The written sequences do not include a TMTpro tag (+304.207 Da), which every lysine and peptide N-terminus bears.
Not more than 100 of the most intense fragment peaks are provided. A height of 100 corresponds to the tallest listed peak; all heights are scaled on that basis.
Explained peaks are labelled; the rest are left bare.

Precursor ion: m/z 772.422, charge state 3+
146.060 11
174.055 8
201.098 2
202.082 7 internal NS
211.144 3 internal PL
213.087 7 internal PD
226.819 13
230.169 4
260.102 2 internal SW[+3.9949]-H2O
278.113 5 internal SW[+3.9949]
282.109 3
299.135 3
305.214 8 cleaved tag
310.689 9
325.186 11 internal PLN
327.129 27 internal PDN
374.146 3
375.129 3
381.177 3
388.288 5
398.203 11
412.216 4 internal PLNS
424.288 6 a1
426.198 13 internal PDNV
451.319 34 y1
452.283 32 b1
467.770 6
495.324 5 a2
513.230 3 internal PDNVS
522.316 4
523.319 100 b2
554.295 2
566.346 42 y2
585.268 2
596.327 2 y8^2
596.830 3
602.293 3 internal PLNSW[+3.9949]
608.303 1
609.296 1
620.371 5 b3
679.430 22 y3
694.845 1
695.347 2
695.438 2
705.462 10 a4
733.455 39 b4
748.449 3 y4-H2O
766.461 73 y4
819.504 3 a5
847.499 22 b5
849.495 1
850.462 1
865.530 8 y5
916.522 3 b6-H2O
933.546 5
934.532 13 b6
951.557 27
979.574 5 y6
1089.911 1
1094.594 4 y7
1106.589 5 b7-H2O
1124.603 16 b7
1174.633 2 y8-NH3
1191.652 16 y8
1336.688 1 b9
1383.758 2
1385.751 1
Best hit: FAPLNSW[+3.9949]PDNVSLDK
Confidence in the match: 90%
Alternatives: none in contention
Modifications: oxidation to kynurenine on W7
Calculated mass: 2314.2454 Da
Share of listed intensity explained: 80%
Order not fixed by the main ion series: none

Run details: Enzyme: trypsin. The instrument was Orbitrap Fusion Lumos.